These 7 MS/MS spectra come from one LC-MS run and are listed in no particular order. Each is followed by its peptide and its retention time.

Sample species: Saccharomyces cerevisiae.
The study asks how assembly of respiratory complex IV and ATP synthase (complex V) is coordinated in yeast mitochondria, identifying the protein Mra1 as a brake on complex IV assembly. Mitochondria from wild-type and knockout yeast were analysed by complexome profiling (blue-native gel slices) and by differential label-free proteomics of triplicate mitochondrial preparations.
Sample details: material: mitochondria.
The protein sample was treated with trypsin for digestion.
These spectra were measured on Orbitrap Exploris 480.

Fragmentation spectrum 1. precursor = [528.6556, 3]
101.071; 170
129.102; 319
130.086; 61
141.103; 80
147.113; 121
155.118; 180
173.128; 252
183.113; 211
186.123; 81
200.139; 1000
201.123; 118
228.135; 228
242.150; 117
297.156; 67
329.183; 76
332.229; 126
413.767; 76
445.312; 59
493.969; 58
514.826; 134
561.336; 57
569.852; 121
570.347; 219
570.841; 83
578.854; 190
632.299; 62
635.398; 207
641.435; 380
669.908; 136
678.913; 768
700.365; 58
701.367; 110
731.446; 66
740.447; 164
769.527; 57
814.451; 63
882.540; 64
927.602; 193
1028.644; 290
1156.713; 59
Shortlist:
* NLSLQTGTKPVLK[Carbamidomethyl]K - 90%
Peaks accounted for: 200.139 is a2 | 678.913 is y12^2+ | 641.435 is y5 | 129.102 is y1-H2O | 1028.644 is y9 | 173.128 is int. LS-CO | 228.135 is b2 | 570.347 is y10-NH3^2+ | 183.113 is int. LS-H2O | 635.398 is y11^2+ | 927.602 is y8 | 578.854 is y10^2+ | 101.071 is immonium Q | 669.908 is y12-H2O^2+ | 514.826 is y9^2+ | 332.229 is y2 | 569.852 is y10-H2O^2+ | 147.113 is y1 | 201.123 is int. LS | 242.150 is int. LQ | 329.183 is int. SLQ | 297.156 is b3-H2O | 130.086 is y1-NH3 | 445.312 is y3 | 1156.713 is y10 | 769.527 is y6
Elution time: 61.6 minutes

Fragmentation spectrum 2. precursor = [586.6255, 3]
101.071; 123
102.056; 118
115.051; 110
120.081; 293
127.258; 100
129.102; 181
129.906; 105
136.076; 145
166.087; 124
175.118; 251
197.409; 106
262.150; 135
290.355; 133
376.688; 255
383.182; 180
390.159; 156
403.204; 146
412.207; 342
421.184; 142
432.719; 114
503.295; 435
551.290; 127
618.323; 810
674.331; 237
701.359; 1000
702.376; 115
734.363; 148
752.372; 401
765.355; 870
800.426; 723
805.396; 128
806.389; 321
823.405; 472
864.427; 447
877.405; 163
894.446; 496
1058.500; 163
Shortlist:
* QTHALSNAAVM[Oxidation]DLQSR - 99%
Peaks accounted for: 701.359 is y6-CH4SO | 765.355 is y6 | 618.323 is y5 | 800.426 is y7-CH4SO | 894.446 is b9 | 823.405 is b8 | 864.427 is y7 | 503.295 is y4 | 752.372 is b7 | 412.207 is b8^2+ | 806.389 is b8-NH3 | 376.688 is b7^2+ | 175.118 is y1 | 383.182 is y6^2+ | 734.363 is b7-H2O | 403.204 is b8-H2O^2+ | 421.184 is b4-NH3 | 262.150 is y2 | 805.396 is b8-H2O | 551.290 is b5 | 101.071 is a1 | 432.719 is y7^2+
Elution time: 69.7 minutes

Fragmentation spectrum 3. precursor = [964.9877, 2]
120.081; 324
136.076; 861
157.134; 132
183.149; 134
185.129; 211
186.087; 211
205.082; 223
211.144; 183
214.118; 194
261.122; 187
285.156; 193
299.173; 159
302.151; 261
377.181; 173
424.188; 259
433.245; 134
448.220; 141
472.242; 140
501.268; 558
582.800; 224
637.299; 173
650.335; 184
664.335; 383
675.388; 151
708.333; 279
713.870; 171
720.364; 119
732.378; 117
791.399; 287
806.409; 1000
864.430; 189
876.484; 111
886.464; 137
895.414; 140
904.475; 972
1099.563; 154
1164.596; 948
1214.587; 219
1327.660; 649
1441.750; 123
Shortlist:
* ATFLKDDLPYYVNALAD - 99%
Peaks accounted for: 806.409 is b14^2+ | 904.475 is b8 | 1164.596 is b10 | 136.076 is immonium Y | 1327.660 is b11 | 501.268 is b9^2+ | 664.335 is b11^2+ | 120.081 is immonium F | 791.399 is b7 | 708.333 is int. PYYVNA | 302.151 is b3-H2O | 424.188 is int. PYY | 582.800 is b10^2+ | 205.082 is y2 | 185.129 is int. AL | 186.087 is int. NA | 214.118 is int. VN | 285.156 is int. VNA | 261.122 is int. PY | 211.144 is int. LP | 377.181 is int. YVN | 637.299 is int. PYYVN | 713.870 is b12^2+ | 299.173 is int. NAL | 448.220 is int. YVNA | 472.242 is int. LKDD | 886.464 is b8-H2O | 183.149 is int. LP-CO | 433.245 is b4 | 157.134 is int. AL-CO | 876.484 is a8
Elution time: 136.5 minutes

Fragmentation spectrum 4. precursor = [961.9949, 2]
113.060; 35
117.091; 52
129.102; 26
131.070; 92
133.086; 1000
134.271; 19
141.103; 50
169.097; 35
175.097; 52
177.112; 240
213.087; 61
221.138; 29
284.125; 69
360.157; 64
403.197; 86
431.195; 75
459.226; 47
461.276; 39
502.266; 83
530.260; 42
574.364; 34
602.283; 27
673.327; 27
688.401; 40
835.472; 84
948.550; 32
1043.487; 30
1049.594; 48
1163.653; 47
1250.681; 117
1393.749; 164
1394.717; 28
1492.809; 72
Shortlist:
* APDFVE[Methyl]SNTIFNLNTVK - 90%
Peaks accounted for: 1393.749 is y12 | 1250.681 is y11 | 403.197 is a4 | 835.472 is y7 | 502.266 is a5 | 431.195 is b4 | 1492.809 is y13 | 284.125 is b3 | 360.157 is int. PDF | 141.103 is a2 | 1049.594 is y9 | 459.226 is int. PDFV | 1163.653 is y10 | 530.260 is b5 | 688.401 is y6 | 461.276 is y4 | 169.097 is b2 | 574.364 is y5 | 948.550 is y8 | 602.283 is int. PDFVE[Methyl] | 673.327 is b6 | 129.102 is y1-H2O
Elution time: 133.4 minutes

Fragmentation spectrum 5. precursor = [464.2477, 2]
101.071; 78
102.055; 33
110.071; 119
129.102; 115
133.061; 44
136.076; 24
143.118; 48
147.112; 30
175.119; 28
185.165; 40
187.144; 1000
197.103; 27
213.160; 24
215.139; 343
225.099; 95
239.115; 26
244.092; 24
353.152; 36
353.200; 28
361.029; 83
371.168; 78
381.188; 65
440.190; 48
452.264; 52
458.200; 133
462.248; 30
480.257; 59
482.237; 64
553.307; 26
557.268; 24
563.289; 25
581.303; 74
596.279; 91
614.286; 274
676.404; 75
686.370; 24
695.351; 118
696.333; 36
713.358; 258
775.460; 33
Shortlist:
* TLVGVSHTN - 99%
Peaks accounted for: 187.144 is a2 | 215.139 is b2 | 614.286 is y6 | 713.358 is y7 | 458.200 is y4 | 110.071 is immonium H | 695.351 is y7-H2O | 225.099 is int. SH | 596.279 is y6-H2O | 371.168 is y3 | 381.188 is int. GVSH | 440.190 is y4-H2O | 133.061 is y1 | 185.165 is int. LV-CO | 696.333 is y7-NH3 | 197.103 is int. SH-CO | 239.115 is int. HT | 557.268 is y5 | 213.160 is int. LV
Elution time: 44.2 minutes

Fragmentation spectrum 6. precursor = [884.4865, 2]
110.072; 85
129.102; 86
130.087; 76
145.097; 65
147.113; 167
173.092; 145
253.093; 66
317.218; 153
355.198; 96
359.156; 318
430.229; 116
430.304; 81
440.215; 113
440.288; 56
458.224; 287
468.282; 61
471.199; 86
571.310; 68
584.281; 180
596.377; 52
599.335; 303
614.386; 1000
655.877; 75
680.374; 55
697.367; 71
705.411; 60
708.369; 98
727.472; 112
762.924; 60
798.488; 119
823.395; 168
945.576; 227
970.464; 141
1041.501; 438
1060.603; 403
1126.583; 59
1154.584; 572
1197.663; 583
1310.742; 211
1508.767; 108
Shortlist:
* TAADVIHDFAIPSLGIK - 99%
Peaks accounted for: 614.386 is y6 | 1197.663 is y11 | 1154.584 is b11 | 1041.501 is b10 | 1060.603 is y10 | 359.156 is b4 | 599.335 is y11^2+ | 458.224 is b5 | 945.576 is y9 | 1310.742 is y12 | 823.395 is b8 | 147.113 is y1 | 317.218 is y3 | 173.092 is b2 | 970.464 is b9 | 430.229 is a5 | 440.215 is b5-H2O | 727.472 is y7 | 1508.767 is b15 | 708.369 is b7 | 355.198 is int. PSLG | 471.199 is int. HDFA | 129.102 is y1-H2O | 110.072 is immonium H | 430.304 is y4 | 130.087 is y1-NH3 | 655.877 is y12^2+ | 571.310 is b6 | 253.093 is int. HD | 145.097 is a2 | 468.282 is int. PSLGI | 762.924 is y14^2+ | 705.411 is y13^2+ | 1126.583 is a11 | 680.374 is a7 | 596.377 is y6-H2O
Elution time: 148.2 minutes

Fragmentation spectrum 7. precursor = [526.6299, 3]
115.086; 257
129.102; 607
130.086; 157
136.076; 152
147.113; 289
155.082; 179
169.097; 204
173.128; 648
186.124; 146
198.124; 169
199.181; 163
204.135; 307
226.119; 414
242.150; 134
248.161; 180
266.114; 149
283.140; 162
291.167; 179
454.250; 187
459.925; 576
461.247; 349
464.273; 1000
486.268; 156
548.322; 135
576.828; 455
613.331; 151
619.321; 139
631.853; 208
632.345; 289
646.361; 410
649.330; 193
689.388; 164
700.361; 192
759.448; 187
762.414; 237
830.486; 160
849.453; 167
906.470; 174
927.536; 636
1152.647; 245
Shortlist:
* SLPQGPAPAIK[Carbamidomethyl]ANTR - 90%
Peaks accounted for: 464.273 is y8^2+ | 173.128 is a2 | 927.536 is y8 | 459.925 is y13^3+ | 576.828 is y11^2+ | 226.119 is int. PQ | 646.361 is y5 | 461.247 is y4 | 632.345 is y12-NH3^2+ | 1152.647 is y11 | 631.853 is y12-H2O^2+ | 169.097 is int. PA | 759.448 is y6 | 155.082 is int. GP | 198.124 is int. PQ-CO | 689.388 is y13^2+ | 283.140 is int. PQG | 830.486 is y7 | 548.322 is y10^2+
Elution time: 62.3 minutes